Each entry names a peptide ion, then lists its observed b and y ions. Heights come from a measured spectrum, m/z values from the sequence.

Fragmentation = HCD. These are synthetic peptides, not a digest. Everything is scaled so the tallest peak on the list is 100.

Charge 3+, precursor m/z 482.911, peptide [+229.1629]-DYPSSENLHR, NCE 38
(156.593) 1.0 = y2²⁺
(175.119) 41.0 = y1
(213.135) 2.0 = y3²⁺
(312.178) 20.0 = y2
(345.197) 38.0 = b1
(425.262) 15.0 = y3
(508.260) 100.0 = b2
(539.305) 28.0 = y4
(605.313) 3.0 = b3
(668.347) 15.0 = y5
(692.345) 11.0 = b4
(755.379) 18.0 = y6
(779.377) 7.0 = b5
(842.411) 13.0 = y7
(908.420) 5.0 = b6
(1022.463) 5.0 = b7

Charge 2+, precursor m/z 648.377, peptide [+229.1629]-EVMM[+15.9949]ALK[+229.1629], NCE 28
(359.213) 100.0 = b1
(376.276) 73.0 = y1
(458.281) 73.0 = b2
(489.360) 31.0 = y2
(560.397) 40.0 = y3
(589.322) 51.0 = b3
(707.432) 16.0 = y4
(736.357) 17.0 = b4
(807.394) 16.0 = b5
(838.473) 27.0 = y5
(920.478) 16.0 = b6
(937.541) 17.0 = y6

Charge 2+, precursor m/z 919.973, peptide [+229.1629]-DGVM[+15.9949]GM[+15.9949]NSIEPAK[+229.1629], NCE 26
(345.197) 31.0 = b1
(376.276) 22.0 = y1
(402.219) 4.0 = b2
(447.313) 2.0 = y2
(501.287) 18.0 = b3
(544.366) 100.0 = y3
(648.322) 9.0 = b4
(673.408) 24.0 = y4
(705.344) 2.0 = b5
(747.878) 1.0 = y12²⁺
(786.492) 7.0 = y5
(873.524) 10.0 = y6
(966.422) 4.0 = b7
(987.567) 8.0 = y7
(1053.454) 4.0 = b8
(1134.603) 1.0 = y8
(1166.538) 9.0 = b9
(1191.624) 6.0 = y9
(1295.581) 29.0 = b10
(1338.660) 4.0 = y10
(1463.671) 3.0 = b12
(1494.749) 7.0 = y12

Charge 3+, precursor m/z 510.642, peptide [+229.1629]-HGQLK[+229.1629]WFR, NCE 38
(175.119) 100.0 = y1
(184.118) 4.5 = b1²⁺
(276.658) 15.9 = b3²⁺
(322.187) 9.1 = y2
(333.200) 4.5 = b4²⁺
(367.229) 27.3 = b1
(424.251) 11.4 = b2
(508.267) 11.4 = y3
(511.829) 100.0 = b5²⁺
(552.309) 20.5 = b3
(553.837) 6.8 = y6²⁺
(582.348) 52.3 = y7²⁺
(604.869) 36.4 = b6²⁺
(665.393) 13.6 = b4
(678.403) 38.6 = b7²⁺
(865.525) 9.1 = y4
(1163.689) 9.1 = y7

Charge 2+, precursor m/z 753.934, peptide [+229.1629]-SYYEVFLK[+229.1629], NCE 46
(317.202) 77.0 = b1
(376.276) 44.0 = y1
(480.266) 62.0 = b2
(489.360) 23.0 = y2
(636.428) 16.0 = y3
(643.329) 50.0 = b3
(735.497) 3.0 = y4
(772.371) 100.0 = b4
(871.440) 20.0 = b5
(1018.508) 5.0 = b6

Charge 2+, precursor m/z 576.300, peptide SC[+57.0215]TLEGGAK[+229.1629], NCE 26
(248.070) 10.0 = b2
(349.118) 10.0 = b3
(376.276) 24.0 = y1
(452.769) 9.0 = y7²⁺
(462.202) 8.0 = b4
(504.334) 29.0 = y3
(561.356) 100.0 = y4
(591.244) 24.0 = b5
(690.398) 54.0 = y5
(803.482) 31.0 = y6
(904.530) 14.0 = y7

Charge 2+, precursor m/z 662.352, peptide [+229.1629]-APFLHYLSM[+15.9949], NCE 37
(166.053) 5.0 = y1
(253.085) 11.0 = y2
(301.207) 12.0 = b1
(366.169) 1.0 = y3
(398.239) 52.0 = b5²⁺
(479.771) 11.0 = b6²⁺
(536.313) 2.0 = b7²⁺
(545.328) 22.0 = b3
(579.829) 1.0 = b8²⁺
(658.413) 100.0 = b4
(795.471) 11.0 = b5
(958.535) 2.0 = b6

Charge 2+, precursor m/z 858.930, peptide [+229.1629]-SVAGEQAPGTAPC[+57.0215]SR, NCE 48
(175.119) 31.0 = y1
(262.151) 12.0 = y2
(317.202) 100.0 = b1
(416.271) 46.0 = b2
(422.182) 4.0 = y3
(487.308) 31.0 = b3
(519.234) 25.0 = y4
(544.329) 25.0 = b4
(590.271) 11.0 = y5
(673.372) 38.0 = b5
(748.341) 3.0 = y7
(801.430) 28.0 = b6
(845.393) 14.0 = y8
(872.468) 12.0 = b7
(916.431) 5.0 = y9
(1044.489) 2.0 = y10
(1230.553) 2.0 = y12